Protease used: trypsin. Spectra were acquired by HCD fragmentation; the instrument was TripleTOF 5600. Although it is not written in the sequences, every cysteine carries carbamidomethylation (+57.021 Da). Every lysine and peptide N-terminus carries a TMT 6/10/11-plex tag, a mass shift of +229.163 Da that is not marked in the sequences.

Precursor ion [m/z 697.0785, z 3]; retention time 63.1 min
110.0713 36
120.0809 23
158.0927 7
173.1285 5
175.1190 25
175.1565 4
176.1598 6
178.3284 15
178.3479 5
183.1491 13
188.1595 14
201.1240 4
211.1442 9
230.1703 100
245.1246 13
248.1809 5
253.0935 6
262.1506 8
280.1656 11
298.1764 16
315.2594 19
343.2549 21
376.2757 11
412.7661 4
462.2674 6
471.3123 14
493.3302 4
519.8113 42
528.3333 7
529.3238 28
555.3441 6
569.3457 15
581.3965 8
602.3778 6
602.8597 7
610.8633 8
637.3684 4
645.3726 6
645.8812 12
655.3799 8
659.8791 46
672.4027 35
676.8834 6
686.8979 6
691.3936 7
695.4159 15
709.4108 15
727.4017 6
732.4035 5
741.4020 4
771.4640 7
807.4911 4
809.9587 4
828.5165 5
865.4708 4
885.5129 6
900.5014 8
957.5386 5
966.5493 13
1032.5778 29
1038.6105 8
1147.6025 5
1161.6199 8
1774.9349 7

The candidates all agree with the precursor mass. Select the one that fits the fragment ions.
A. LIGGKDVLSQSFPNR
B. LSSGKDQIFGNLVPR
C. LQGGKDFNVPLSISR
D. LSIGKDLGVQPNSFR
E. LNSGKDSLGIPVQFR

Answer C: LQGGKDFNVPLSISR. Matched b and y ions: 2 for A, 3 for B, 16 for C, 2 for D and 3 for E.

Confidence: near certain
Fragment annotation: [(175.1190, "y1"), (262.1506, "y2"), (462.2674, "y4"), (672.4027, "y6"), (771.4640, "y7"), (885.5129, "y8"), (1032.5778, "y9"), (1147.6025, "y10"), (809.9587, "y13++"), (343.2549, "b1"), (471.3123, "b2"), (528.3333, "b3"), (529.3238, "b6++"), (602.8597, "b7++"), (659.8791, "b8++"), (709.4108, "b9++"), (158.0927, "y1-NH3"), (245.1246, "y2-NH3"), (655.3799, "y6-NH3"), (865.4708, "y14-NH3++"), (315.2594, "a1"), (691.3936, "p-NH3+++"), (173.1285, "internal LS-CO"), (183.1491, "internal PL-CO"), (201.1240, "internal LS"), (211.1442, "internal PL"), (280.1656, "internal PLS-H2O"), (298.1764, "internal PLS"), (120.0809, "imm F"), (230.1703, "tag ion")]